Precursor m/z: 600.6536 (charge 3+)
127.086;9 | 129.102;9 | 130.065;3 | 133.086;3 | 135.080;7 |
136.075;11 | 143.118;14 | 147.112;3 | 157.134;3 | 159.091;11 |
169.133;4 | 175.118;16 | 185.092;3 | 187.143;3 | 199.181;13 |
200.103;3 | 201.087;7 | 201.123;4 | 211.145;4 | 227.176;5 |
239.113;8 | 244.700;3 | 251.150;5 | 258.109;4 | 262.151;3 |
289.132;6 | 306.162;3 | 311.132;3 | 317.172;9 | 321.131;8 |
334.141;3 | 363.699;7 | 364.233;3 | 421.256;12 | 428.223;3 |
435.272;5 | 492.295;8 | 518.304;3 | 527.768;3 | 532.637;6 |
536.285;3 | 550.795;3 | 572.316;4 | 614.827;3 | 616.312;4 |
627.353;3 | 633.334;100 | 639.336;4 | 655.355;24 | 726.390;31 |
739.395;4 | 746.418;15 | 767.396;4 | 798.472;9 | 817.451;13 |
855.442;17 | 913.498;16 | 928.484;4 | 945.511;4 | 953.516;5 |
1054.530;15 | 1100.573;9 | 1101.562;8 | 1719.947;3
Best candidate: HLLAGYAEQAIPDFVR
Chance of being right: 0.99
Competing matches: none found
Formula: C83H126N22O23
Monoisotopic mass: 1798.9366 Da
Precursor mass error: +1.3 ppm
Intensity explained: 64%
Backbone bonds with an ion: 13 of 15
Observed mass: 1798.939 Da
Order taken from the database: H1-L2, F14-V15
Annotation:
* 175.118 = y1
* 421.256 = y3
* 536.285 = y4
* 633.334 = y5
* 317.172 = y5++
* 746.418 = y6
* 817.451 = y7
* 945.511 = y8
* 251.150 = b2
* 364.233 = b3
* 435.272 = b4
* 492.295 = b5
* 655.355 = b6
* 726.390 = b7
* 363.699 = b7++
* 855.442 = b8
* 428.223 = b8++
* 1054.530 = b10
* 527.768 = b10++
* 616.312 = y5-NH3
* 928.484 = y8-NH3
* 199.181 = int(LL-CO)
* 200.103 = int(QA)
* 201.087 = int(AE)
* 211.145 = int(IP)
* 227.176 = int(LL)
* 258.109 = int(EQ)
* 136.075 = immonium Y

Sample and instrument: The analysed material came from Pseudomonas aeruginosa BWHPSA046. Sample details: strain: PAO1; material: total cell lysate; extract: streptavidin enrichment of desthiobiotin-clicked proteins. Digestion protease: trypsin. The spectra were recorded on Q Exactive Plus. The peak lists were processed by MaxQuant, which moves fragments of known charge to their 1+ m/z.